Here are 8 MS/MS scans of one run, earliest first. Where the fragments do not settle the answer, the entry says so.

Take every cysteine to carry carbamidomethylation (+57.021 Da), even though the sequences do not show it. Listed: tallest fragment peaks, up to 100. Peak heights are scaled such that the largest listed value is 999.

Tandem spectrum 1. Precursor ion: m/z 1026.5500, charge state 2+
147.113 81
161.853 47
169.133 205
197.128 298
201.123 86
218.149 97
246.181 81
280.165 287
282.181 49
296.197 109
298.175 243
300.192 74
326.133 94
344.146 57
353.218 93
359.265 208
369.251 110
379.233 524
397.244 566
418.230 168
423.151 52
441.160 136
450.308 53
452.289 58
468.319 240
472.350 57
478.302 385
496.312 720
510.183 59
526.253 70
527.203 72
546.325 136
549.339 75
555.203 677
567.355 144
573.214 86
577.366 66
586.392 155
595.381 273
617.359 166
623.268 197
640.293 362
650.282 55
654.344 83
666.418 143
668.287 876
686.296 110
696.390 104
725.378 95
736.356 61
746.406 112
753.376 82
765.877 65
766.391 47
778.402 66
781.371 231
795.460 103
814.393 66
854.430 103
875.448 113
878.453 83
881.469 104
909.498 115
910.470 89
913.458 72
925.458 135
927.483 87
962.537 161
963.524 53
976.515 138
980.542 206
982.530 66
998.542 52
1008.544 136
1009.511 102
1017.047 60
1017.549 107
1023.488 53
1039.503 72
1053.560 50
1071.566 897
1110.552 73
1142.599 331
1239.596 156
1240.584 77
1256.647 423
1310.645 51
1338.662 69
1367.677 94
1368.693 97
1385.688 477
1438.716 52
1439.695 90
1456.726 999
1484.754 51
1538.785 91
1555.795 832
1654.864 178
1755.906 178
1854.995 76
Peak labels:
147.113  y1+
169.133  a2+
197.128  b2+
201.123  y2-NH3+
218.149  y2+
280.165  internal PVT-H2O
282.181  internal VTV-H2O
296.197  b3+
298.175  internal PVT
300.192  internal VTV
369.251  a4+
379.233  b4-H2O+
397.244  b4+
418.230  y4+
468.319  a5+
478.302  b5-H2O+
496.312  b5+
526.253  internal PVEEA
546.325  y5+
577.366  b6-H2O+
595.381  b6+
617.359  y6+
654.344  internal PVEEAK
666.418  b7+
746.406  y7+
778.402  y15++
795.460  b8+
875.448  y8+
878.453  y17++
909.498  b9+
962.537  b10-H2O+
976.515  y19++
980.542  b10+
1017.047  precursor-H2O++
1017.549  precursor-NH3++
1053.560  y10-H2O+
1071.566  y10+
1142.599  y11+
1256.647  y12+
1367.677  y13-H2O+
1385.688  y13+
1438.716  y14-H2O+
1439.695  y14-NH3+
1456.726  y14+
1555.795  y15+
1654.864  y16+
1755.906  y17+
Likeliest peptide: VPVTVVAENAPVEEAKAEAK selected as M+1
Probability: 99%
Backbone bonds with an ion: 17 of 19
Species: Segatella baroniae
Precursor neutral mass: 2051.085 Da (M+1 peak)

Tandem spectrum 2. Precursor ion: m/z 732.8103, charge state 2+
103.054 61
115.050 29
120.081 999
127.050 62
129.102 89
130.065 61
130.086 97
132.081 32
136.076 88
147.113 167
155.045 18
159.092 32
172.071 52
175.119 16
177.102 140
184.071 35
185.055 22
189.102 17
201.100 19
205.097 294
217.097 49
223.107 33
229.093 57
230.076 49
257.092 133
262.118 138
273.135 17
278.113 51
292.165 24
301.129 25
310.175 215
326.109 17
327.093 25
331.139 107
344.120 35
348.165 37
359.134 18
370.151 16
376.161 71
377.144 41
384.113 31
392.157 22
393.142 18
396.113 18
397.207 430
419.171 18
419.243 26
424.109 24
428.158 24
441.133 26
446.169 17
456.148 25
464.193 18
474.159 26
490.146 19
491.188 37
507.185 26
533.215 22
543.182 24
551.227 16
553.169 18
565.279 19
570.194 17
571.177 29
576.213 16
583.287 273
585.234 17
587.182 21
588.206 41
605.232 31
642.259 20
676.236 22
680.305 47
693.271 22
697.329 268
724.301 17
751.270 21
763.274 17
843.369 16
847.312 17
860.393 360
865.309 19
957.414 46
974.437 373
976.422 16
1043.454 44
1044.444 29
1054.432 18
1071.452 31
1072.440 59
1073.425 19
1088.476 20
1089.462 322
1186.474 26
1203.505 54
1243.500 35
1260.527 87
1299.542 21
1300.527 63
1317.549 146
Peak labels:
115.050  internal GG
120.081  immonium F
129.102  y1-H2O+
130.086  y1-NH3+
136.076  immonium Y
147.113  y1+
159.092  immonium W
172.071  internal GN
177.102  a2+
205.097  b2+
229.093  internal GGN
230.076  internal NN[Deamidated]
262.118  b3+
273.135  internal NW-CO
278.113  internal NY
292.165  y2-H2O+
301.129  internal NW
310.175  y2+
344.120  internal NN[Deamidated]N
348.165  a4+
359.134  b4-NH3+
376.161  b4+
392.157  internal NYN
393.142  internal N[Deamidated]NY
397.207  y3+
464.193  internal YNW
474.159  b5-NH3+
491.188  b5+
507.185  internal NN[Deamidated]NY
551.227  internal YNWS
565.279  y4-H2O+
583.287  y4+
588.206  b6-NH3+
605.232  b6+
680.305  y5-NH3+
697.329  y5+
724.301  precursor-NH3++
751.270  b7-NH3+
843.369  y6-NH3+
860.393  y6+
865.309  b8-NH3+
957.414  y7-NH3+
974.437  y7+
1071.452  y8-H2O+
1072.440  y8-NH3+
1089.462  y8+
1186.474  y9-NH3+
1203.505  y9+
1243.500  y10-NH3+
1260.527  y10+
1299.542  y11-H2O+
1317.549  y11+
Likeliest peptide: FGGNN[Deamidated]NYNWSYK
Probability: 98%
Backbone bonds with an ion: 11 of 11
Species: Segatella baroniae
Precursor neutral mass: 1463.606 Da

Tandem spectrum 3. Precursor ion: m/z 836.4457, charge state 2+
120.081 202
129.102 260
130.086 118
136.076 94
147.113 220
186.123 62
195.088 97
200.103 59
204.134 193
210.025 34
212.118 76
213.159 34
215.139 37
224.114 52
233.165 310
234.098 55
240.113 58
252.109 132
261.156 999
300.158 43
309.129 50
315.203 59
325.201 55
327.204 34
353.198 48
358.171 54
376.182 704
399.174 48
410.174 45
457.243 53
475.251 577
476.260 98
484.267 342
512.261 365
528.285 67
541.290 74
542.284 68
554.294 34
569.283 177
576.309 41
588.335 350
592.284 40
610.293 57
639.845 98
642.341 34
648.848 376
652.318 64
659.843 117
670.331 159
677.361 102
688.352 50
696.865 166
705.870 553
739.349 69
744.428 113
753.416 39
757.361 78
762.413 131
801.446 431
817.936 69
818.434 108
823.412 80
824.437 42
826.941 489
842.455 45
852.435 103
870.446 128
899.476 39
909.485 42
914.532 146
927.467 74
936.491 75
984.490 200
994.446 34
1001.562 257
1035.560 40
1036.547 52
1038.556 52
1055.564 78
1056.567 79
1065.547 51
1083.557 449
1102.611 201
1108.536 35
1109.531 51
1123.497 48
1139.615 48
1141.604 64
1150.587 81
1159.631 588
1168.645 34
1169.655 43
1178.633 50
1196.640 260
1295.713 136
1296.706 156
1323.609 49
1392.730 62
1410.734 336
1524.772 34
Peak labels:
120.081  immonium F
129.102  y1-H2O+
130.086  y1-NH3+
147.113  y1+
186.123  y2-H2O+
195.088  internal GH
204.134  y2+
213.159  internal VI
233.165  a2+
252.109  internal GGH
309.129  internal GGHG
327.204  internal LGGV
358.171  y4-H2O+
376.182  y4+
457.243  y5-H2O+
475.251  y5+
484.267  a5+
512.261  b5+
541.290  a6+
542.284  b12++
569.283  b6+
588.335  y6+
639.845  y14-H2O++
648.848  y14++
652.318  b7-H2O+
670.331  b7+
677.361  y15++
696.865  b15-H2O++
705.870  b15++
739.349  b8-H2O+
744.428  y8+
757.361  b8+
762.413  y17++
801.446  y9+
826.941  precursor-H2O++
842.455  a9+
852.435  b9-H2O+
870.446  b9+
899.476  a10+
914.532  y10+
927.467  b10+
984.490  b11+
1001.562  y11+
1055.564  a12+
1056.567  a12+ isotope
1065.547  b12-H2O+
1083.557  b12+
1102.611  y12+
1159.631  y13+
1168.645  a13+
1169.655  a13+ isotope
1178.633  b13-H2O+
1196.640  b13+
1295.713  b14+
1296.706  b14+ isotope
1392.730  b15-H2O+
1410.734  b15+
1524.772  b17+
Likeliest peptide: FIGGHGTSLGGVIVDGGK selected as M+1
Probability: 99%
Backbone bonds with an ion: 16 of 17
Species: Segatella baroniae
Precursor neutral mass: 1670.877 Da (M+1 peak)

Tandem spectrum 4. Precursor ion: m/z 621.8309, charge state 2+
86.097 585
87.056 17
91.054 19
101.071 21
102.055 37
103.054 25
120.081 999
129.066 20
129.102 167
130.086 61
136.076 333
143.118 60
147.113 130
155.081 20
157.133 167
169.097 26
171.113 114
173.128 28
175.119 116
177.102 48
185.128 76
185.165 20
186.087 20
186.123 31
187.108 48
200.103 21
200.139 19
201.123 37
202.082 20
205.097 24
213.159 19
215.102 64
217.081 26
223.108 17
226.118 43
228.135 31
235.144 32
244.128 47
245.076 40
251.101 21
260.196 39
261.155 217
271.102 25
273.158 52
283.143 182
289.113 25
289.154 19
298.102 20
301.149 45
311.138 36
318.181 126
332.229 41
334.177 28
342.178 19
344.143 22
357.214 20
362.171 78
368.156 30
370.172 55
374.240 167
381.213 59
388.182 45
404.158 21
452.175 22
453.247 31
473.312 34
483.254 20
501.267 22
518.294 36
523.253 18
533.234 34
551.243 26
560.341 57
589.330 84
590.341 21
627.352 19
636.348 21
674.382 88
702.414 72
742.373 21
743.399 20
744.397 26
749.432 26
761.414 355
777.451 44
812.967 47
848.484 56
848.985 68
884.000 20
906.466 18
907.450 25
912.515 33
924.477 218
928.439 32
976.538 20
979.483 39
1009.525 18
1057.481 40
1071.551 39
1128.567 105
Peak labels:
86.097  immonium L/I
87.056  immonium N
120.081  immonium F
129.102  y1-H2O+
130.086  y1-NH3+
136.076  immonium Y
143.118  a2+
147.113  y1+
169.097  internal SV-H2O
171.113  b2+
177.102  internal GF-CO
185.165  internal VI-CO
187.108  internal SV
200.139  internal IN-CO
202.082  internal SN
205.097  internal GF
213.159  internal VI
223.108  internal YS-CO
228.135  internal IN
244.128  y2-NH3+
251.101  internal YS
261.155  y2+
271.102  internal SNS-H2O
283.143  internal FY-CO
289.113  internal SNS
301.149  internal NSV
311.138  internal FY
318.181  b3+
357.214  y3-NH3+
374.240  y3+
381.213  y7++
388.182  internal SNSV
452.175  internal YSNS
473.312  y4+
560.341  y5+
674.382  y6+
743.399  y7-H2O+
744.397  y7-H2O+ isotope
761.414  y7+
906.466  y8-H2O+
907.450  y8-NH3+
924.477  y8+
1071.551  y9+
1128.567  y10+
Likeliest peptide: LGFYSNSVINK selected as M+1
Probability: 99%
Backbone bonds with an ion: 10 of 10
Species: Segatella baroniae
Precursor neutral mass: 1241.647 Da (M+1 peak)

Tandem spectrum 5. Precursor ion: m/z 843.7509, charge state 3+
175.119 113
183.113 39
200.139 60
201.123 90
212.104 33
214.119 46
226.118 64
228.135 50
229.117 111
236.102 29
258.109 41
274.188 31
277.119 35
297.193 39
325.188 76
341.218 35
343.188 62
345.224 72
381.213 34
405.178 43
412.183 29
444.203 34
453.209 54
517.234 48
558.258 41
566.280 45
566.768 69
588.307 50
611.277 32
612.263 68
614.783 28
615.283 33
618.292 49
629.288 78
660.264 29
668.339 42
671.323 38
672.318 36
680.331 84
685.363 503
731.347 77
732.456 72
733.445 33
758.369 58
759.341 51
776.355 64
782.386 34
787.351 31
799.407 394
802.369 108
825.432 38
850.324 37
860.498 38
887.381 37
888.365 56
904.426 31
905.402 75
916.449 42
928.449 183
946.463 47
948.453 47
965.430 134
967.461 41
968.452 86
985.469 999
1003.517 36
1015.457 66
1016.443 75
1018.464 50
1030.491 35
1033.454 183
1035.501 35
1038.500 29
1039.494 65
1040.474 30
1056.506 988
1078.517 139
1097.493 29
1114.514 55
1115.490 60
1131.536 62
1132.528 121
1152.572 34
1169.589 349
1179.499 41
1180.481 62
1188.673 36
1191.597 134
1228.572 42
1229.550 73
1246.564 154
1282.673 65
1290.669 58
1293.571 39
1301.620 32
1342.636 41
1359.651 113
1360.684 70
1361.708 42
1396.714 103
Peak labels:
175.119  y1+
200.139  internal QV-CO
201.123  a2+
212.104  internal NP
214.119  internal VN
228.135  internal QV
229.117  b2+
258.109  internal EQ
274.188  y2+
277.119  internal FE
341.218  internal NLL
343.188  y6++
345.224  y3+
405.178  internal FEQ
412.183  internal PNEA
444.203  b4+
558.258  b6+
588.307  y5+
611.277  b7-H2O+
612.263  b7-NH3+
629.288  b7+
668.339  y6-NH3+
685.363  y6+
776.355  b8+
782.386  y7-NH3+
799.407  y7+
887.381  b9-H2O+
888.365  b9-NH3+
905.402  b9+
928.449  y8+
967.461  y9-H2O+
968.452  y9-NH3+
985.469  y9+
1015.457  b10-H2O+
1016.443  b10-NH3+
1033.454  b10+
1038.500  y10-H2O+
1039.494  y10-H2O+ isotope
1056.506  y10+
1114.514  b11-H2O+
1115.490  b11-NH3+
1132.528  b11+
1152.572  y11-NH3+
1169.589  y11+
1228.572  b12-H2O+
1229.550  b12-NH3+
1246.564  b12+
1282.673  y12+
1342.636  b13-NH3+
1359.651  b13+
1396.714  y13+
Likeliest peptide: VETNGGAFEQVNLLAGENPNEAVR selected as M+1
Probability: 99%
Backbone bonds with an ion: 19 of 23
Species: Segatella baroniae
Precursor neutral mass: 2528.231 Da (M+1 peak)

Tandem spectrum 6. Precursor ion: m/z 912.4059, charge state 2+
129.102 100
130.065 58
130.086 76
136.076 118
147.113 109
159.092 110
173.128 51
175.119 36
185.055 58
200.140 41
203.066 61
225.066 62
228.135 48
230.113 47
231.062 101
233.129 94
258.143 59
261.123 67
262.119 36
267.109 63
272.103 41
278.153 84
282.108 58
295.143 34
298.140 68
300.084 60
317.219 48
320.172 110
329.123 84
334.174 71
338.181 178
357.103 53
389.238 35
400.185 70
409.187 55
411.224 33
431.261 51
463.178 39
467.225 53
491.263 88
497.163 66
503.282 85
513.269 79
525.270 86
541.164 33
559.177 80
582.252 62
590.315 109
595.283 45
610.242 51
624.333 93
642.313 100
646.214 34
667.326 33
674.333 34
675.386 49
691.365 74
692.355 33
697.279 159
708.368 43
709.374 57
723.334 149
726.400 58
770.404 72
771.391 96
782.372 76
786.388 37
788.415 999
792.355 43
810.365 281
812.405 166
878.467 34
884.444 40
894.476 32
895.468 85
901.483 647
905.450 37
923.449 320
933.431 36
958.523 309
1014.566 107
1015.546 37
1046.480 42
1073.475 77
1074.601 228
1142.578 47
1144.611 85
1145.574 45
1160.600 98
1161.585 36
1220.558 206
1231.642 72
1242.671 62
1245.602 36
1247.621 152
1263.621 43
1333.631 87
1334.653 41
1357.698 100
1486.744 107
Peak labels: no ion series assigned
Likeliest peptide: none found
Precursor neutral mass: 1822.797 Da

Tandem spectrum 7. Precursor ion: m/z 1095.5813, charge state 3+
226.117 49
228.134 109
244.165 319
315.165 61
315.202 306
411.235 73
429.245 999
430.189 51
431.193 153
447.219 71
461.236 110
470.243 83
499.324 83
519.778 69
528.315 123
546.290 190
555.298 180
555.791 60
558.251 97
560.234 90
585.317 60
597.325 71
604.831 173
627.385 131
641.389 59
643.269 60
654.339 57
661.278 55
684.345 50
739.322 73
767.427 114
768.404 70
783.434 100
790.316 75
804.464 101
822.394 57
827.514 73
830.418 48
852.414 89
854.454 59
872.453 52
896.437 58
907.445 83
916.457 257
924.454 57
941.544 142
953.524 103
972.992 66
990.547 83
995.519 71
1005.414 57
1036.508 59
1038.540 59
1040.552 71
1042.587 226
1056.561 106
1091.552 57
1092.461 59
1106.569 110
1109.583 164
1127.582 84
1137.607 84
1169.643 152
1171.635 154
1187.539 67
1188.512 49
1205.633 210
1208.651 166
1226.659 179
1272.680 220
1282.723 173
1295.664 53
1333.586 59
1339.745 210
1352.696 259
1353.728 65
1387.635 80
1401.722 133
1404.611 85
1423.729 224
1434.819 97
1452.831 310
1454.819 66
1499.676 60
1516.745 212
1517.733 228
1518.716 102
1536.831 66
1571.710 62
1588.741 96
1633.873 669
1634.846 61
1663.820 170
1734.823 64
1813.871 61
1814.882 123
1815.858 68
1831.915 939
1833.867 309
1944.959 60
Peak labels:
244.165  y2+
315.165  internal NSI
315.202  y3+
431.193  internal PAFD
499.324  y5+
555.298  b11-H2O++
555.791  b11-NH3++
560.234  internal PAFDE
597.325  internal PEKEI
604.831  b12-H2O++
627.385  y6+
654.339  b6+
661.278  internal PAFDET
767.427  b7+
827.514  y8+
854.454  b8+
907.445  y17-H2O++
916.457  y17++
941.544  y9+
953.524  b9+
972.992  y18++
1038.540  y29+++
1040.552  b10+
1042.587  y10+
1109.583  b11-H2O+
1127.582  b11+
1171.635  y11+
1208.651  b12-H2O+
1226.659  b12+
1272.680  y12+
1339.745  b13+
1401.722  y13+
1434.819  b14-H2O+
1452.831  b14+
1516.745  y14+
1663.820  y15+
1734.823  y16+
1813.871  y17-H2O+
1814.882  y17-NH3+
1831.915  y17+
1944.959  y18+
Likeliest peptide: VAPEKEISVSSVLLPAFDETETNSIQALAPK selected as M+1
Probability: 99%
Backbone bonds with an ion: 23 of 30
Species: Segatella baroniae
Precursor neutral mass: 3283.722 Da (M+1 peak)

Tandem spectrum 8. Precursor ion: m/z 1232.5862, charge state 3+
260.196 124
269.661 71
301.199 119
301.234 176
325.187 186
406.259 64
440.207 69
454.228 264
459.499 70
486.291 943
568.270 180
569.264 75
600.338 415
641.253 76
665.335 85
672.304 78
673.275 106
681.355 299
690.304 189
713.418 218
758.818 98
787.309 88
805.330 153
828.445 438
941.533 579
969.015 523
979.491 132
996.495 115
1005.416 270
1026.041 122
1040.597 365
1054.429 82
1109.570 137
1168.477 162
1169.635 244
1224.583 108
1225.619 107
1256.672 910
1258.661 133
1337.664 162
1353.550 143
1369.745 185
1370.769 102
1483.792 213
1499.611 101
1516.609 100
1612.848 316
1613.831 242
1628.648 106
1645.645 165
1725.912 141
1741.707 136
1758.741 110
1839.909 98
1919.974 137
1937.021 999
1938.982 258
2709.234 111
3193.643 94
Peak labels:
260.196  y2+
325.187  internal IPN
454.228  internal EIPN
486.291  y4+
568.270  internal PNIEN
600.338  y5+
672.304  b6-H2O+
673.275  b6-NH3+
681.355  internal PNIENL
690.304  b6+
713.418  y6+
805.330  b7+
828.445  y7+
941.533  y8+
969.015  y17++
1005.416  b9+
1040.597  y9+
1168.477  b10+
1169.635  y10+
1256.672  y11+
1353.550  b12+
1369.745  y12+
1483.792  y13+
1499.611  b13-NH3+
1516.609  b13+
1612.848  y14+
1628.648  b14-NH3+
1645.645  b14+
1725.912  y15+
1741.707  b15-NH3+
1758.741  b15+
1919.974  y17-NH3+
1937.021  y17+
Likeliest peptide: FADENIDAEYANYEIPNIENLSEVLDLNPELK selected as M+1
Probability: 98%
Backbone bonds with an ion: 21 of 31
Species: Segatella baroniae
Precursor neutral mass: 3694.737 Da (M+1 peak)

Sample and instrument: The sample originates from Segatella baroniae B14. Sample conditions: strain: B14; material: cells; medium: M2-B. The proteins were cleaved with trypsin. Fragmentation was carried out by HCD, with Q Exactive HF as the instrument.